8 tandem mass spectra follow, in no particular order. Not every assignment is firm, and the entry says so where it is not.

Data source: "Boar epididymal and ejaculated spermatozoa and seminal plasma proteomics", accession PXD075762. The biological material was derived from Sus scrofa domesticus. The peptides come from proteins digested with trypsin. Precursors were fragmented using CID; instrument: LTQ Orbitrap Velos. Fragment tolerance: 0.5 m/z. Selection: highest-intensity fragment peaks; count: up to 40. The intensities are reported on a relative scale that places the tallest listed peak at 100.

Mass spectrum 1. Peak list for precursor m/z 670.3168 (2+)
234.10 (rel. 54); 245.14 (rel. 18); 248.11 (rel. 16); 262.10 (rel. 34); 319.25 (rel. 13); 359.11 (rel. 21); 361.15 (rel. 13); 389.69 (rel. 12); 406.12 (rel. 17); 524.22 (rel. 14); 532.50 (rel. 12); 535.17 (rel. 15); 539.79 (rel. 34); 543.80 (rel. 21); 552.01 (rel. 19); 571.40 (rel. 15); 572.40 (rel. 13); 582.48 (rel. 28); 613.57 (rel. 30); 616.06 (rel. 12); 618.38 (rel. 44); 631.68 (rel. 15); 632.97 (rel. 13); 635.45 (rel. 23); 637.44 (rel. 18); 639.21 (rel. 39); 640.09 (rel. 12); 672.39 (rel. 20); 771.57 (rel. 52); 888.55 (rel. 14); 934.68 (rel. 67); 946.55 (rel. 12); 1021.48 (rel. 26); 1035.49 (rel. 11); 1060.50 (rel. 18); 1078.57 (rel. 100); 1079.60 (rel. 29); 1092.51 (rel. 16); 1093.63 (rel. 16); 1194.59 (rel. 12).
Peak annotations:
248.11 → y2 +TK
571.40 → y4 +H[Carbamidomethyl]E
672.39 → y5 +T
771.57 → y6 +V
934.68 → y7 +Y
1021.48 → y8 +S
1078.57 → y9 +G
539.79 → y9 2+
613.57 → y10 2+ +F
262.10 → b2 +NF
319.25 → b3 +G
406.12 → b4 +S
1092.51 → b9
1060.50 → y9-H2O
245.14 → b2-NH3
234.10 → a2
1079.60 → y9 isotope
Candidate: NFGSYVTH[Carbamidomethyl]ETK 0.65 or NFGSYVTHE[Carbamidomethyl]TK 0.05
Observed mass: 1338.619 Da

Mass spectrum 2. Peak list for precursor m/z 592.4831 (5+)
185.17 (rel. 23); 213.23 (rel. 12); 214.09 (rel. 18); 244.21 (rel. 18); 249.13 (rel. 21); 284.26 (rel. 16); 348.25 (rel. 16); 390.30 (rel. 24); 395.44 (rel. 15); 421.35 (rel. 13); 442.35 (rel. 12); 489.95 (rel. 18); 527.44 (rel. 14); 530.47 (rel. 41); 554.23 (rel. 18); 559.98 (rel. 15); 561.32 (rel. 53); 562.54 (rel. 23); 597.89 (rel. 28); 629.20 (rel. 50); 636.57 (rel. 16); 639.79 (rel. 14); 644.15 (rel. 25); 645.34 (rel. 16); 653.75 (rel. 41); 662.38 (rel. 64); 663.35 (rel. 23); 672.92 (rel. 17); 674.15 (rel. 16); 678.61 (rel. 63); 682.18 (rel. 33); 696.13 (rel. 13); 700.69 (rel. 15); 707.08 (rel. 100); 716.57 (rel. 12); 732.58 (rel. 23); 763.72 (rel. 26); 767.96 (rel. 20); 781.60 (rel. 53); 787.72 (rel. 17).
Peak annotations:
390.30 → y4
561.32 → y6 +GN
662.38 → y7 +T
489.95 → y10 2+ +STK
597.89 → y18 3+
707.08 → y21 3+ +PDD
249.13 → b2 +TM[Oxidation]
348.25 → b3 +V
421.35 → b7 2+
527.44 → b9 2+ +PD
244.21 → y2-H2O
663.35 → y7 isotope
Candidate: TM[Oxidation]VVHEKPDDLGRGGNEESTKTGNAGSR 0.35
Observed mass: 2957.379 Da

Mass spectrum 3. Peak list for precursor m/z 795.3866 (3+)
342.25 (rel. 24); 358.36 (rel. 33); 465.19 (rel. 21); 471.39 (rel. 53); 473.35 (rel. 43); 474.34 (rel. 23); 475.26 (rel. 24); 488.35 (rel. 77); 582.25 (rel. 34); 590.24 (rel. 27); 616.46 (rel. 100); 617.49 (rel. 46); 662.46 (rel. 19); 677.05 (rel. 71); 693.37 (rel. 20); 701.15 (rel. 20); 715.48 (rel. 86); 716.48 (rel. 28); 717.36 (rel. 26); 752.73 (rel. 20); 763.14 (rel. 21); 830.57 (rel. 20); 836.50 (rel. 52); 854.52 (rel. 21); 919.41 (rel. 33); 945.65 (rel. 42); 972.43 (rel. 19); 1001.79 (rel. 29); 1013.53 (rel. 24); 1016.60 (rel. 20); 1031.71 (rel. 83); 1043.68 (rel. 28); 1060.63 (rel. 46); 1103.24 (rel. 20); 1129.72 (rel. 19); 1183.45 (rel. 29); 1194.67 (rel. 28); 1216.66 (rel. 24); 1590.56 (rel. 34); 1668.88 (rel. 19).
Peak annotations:
488.35 → y4
616.46 → y5 +K
715.48 → y6 +V
358.36 → y6 2+
830.57 → y7 +D
945.65 → y8 +D
473.35 → y8 2+
1060.63 → y9 +D
677.05 → y11 2+ +YE
701.15 → y17 3+
1031.71 → b9
1194.67 → b10 +Y
662.46 → b11 2+ +E
1668.88 → b14 +DDD
342.25 → y3-NH3
617.49 → y5 isotope
716.48 → y6 isotope
Candidate: LGLM[Oxidation]RDDTIYEDDDVKEAIR selected as M+1 0.90
Mods: oxidation on M4
Matched intensity: 56%
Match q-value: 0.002
Observed mass: 2383.138 Da (M+1 peak)
Residues the ladder does not order: L1-L3, M4-I9, E17-R20

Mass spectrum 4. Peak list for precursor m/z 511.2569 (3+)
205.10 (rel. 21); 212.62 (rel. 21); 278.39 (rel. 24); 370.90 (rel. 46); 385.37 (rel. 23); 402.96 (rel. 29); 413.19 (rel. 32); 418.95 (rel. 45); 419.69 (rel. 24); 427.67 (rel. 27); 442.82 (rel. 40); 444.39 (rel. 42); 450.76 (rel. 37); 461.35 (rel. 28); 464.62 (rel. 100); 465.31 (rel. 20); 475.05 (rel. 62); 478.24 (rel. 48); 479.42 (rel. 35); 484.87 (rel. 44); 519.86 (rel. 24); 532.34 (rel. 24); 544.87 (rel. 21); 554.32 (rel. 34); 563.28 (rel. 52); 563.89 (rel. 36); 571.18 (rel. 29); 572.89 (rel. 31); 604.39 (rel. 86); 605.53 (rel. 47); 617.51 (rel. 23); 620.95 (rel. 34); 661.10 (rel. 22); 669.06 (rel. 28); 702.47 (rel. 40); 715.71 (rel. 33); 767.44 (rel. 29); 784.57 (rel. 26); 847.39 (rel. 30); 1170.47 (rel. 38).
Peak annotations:
444.39 → y4
604.39 → y5 +C[Carbamidomethyl]
563.28 → y9 2+
620.95 → y10 2+ +N[Deamidated]
702.47 → y11 2+ +Y
544.87 → b8 2+
464.62 → y7 2+ or b7 2+
Candidate: KYN[Deamidated]PTWHC[Carbamidomethyl]IVGR 0.90
Mods: deamidation on N3 and carbamidomethylation on C8
Matched intensity: 26%
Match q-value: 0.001
Observed mass: 1530.749 Da
Residues the ladder does not order: P4-H7, I9-R12

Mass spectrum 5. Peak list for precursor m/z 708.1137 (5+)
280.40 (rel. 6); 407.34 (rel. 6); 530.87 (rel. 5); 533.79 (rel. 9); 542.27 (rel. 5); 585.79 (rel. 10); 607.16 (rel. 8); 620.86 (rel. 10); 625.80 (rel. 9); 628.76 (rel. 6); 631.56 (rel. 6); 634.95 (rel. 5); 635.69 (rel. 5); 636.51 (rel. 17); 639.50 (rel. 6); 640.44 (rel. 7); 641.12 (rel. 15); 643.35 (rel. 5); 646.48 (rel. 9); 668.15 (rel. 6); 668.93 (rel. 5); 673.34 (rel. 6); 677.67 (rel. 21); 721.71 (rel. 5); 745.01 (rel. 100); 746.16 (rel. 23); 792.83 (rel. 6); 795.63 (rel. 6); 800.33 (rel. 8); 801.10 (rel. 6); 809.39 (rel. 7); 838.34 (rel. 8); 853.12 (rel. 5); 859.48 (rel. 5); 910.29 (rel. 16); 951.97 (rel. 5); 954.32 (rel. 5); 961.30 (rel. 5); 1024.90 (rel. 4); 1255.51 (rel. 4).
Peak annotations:
542.27 → y10 2+
585.79 → y11 2+ +S
636.51 → y12 2+ +T
745.01 → y14 2+ +GC[Carbamidomethyl]
859.48 → y16 2+ +TQ
795.63 → b15 2+
853.12 → b16 2+ +D
910.29 → b17 2+ +N[Deamidated]
641.12 → b18 3+ +T
1024.90 → b19 2+ +Q
951.97 → b18-H2O 2+
Candidate: GLAEGDHGFHVHQFGDN[Deamidated]TQGC[Carbamidomethyl]TSAGPHFNPESK 0.45 or GLAEGDHGFHVHQFGDNTQGC[Carbamidomethyl]TSAGPHFNPESK selected as M+1 0.20 or GLAEGDHGFHVHQ[Deamidated]FGDNTQGC[Carbamidomethyl]TSAGPHFNPESK 0.10 or GLAEGDHGFHVHQFGDNTQ[Deamidated]GC[Carbamidomethyl]TSAGPHFNPESK 0.05
Observed mass: 3535.532 Da

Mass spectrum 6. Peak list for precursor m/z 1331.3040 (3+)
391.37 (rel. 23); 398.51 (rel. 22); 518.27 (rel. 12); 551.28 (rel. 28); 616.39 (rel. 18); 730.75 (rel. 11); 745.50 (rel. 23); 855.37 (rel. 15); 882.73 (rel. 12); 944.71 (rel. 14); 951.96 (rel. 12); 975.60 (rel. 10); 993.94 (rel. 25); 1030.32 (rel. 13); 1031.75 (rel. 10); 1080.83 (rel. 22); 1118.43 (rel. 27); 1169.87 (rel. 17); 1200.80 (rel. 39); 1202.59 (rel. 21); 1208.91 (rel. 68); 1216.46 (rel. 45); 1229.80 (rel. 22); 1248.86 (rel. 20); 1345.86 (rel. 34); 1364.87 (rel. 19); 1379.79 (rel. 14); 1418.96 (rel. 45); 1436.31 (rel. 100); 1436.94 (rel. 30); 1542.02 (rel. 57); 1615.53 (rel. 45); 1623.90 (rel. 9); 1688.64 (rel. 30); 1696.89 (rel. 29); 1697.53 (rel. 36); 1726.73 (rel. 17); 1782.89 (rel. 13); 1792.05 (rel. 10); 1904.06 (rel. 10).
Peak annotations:
616.39 → y5
745.50 → y6 +E
944.71 → y8 +AK
1031.75 → y9 +S
1118.43 → y10 +S
1345.86 → y12 +VQ
1208.91 → y22 2+
1379.79 → y25 2+ +TQI
1436.31 → y26 2+ +I
1615.53 → y29 2+ +ETQ
1696.89 → y30 2+ +Y
1688.64 → b30 2+
1904.06 → y18-H2O
1542.02 → y28-H2O 2+
1216.46 → b10-H2O
1364.87 → b24-H2O 2+
1229.80 → y11-NH3 or b33-H2O 3+
Candidate: DIENQYETQITQIEHEVSSSGQ[Deamidated]EVQSSAKEVTQLR 0.50 or DIENQYETQITQ[Deamidated]IEHEVSSSGQEVQSSAKEVTQLR 0.15 or DIENQYETQITQIEHEVSSSGQEVQ[Deamidated]SSAKEVTQLR 0.15
Observed mass: 3990.890 Da

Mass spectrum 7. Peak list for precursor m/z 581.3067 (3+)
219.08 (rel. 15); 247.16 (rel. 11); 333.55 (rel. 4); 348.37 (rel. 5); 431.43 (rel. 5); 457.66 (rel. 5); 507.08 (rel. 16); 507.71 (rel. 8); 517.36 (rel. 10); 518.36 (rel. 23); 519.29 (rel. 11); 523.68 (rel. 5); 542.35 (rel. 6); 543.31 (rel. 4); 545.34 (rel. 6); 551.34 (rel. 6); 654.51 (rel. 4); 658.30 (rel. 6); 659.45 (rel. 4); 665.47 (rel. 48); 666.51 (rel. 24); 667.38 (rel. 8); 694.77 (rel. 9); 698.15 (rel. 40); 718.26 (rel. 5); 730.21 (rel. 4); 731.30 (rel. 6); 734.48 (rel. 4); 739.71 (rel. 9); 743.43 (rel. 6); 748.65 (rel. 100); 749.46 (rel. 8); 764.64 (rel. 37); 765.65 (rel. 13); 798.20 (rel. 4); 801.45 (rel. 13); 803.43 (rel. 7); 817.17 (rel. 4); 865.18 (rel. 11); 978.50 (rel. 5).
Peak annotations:
431.43 → y3 +K[Carbamidomethyl]VK
518.36 → y4 +S
665.47 → y5 +F
764.64 → y6 +V
654.51 → y11 2+
698.15 → y12 2+ +S
748.65 → y13 2+ +T
247.16 → b2 +M[Oxidation]V
978.50 → b9
219.08 → a2
666.51 → y5 isotope
765.65 → y6 isotope
Candidate: M[Oxidation]VTSTDVDIVFSK[Carbamidomethyl]VK 0.65 or M[Oxidation]VTSTDVDIVFSKVK[Carbamidomethyl] 0.05
Observed mass: 1740.898 Da

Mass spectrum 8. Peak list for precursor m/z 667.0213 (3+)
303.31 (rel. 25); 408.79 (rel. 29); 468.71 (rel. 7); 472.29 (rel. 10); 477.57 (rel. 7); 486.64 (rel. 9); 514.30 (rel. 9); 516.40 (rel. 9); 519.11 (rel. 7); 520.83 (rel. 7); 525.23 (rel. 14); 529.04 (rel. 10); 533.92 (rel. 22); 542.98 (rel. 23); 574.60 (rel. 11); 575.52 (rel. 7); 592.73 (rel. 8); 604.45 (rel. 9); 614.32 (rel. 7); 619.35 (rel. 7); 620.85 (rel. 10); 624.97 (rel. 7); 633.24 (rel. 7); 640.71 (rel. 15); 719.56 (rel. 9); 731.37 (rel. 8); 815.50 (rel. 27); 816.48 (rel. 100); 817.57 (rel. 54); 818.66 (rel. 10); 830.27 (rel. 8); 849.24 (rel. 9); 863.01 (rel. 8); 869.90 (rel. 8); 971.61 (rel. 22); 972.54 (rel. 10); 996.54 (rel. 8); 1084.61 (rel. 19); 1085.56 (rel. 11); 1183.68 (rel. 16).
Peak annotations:
303.31 → y2 +KR
719.56 → y6
816.48 → y7 +P
408.79 → y7 2+
620.85 → y11 2+
516.40 → b6
971.61 → b10
486.64 → b10 2+
1084.61 → b11 +L
542.98 → b11 2+
1183.68 → b12 +V
592.73 → b12 2+
849.24 → b17 2+
533.92 → b11-H2O 2+
817.57 → y7 isotope
972.54 → b10 isotope
1085.56 → b11 isotope
Candidate: AASGTKEDPNLVPSITN[Deamidated]KR 0.75
Observed mass: 1998.042 Da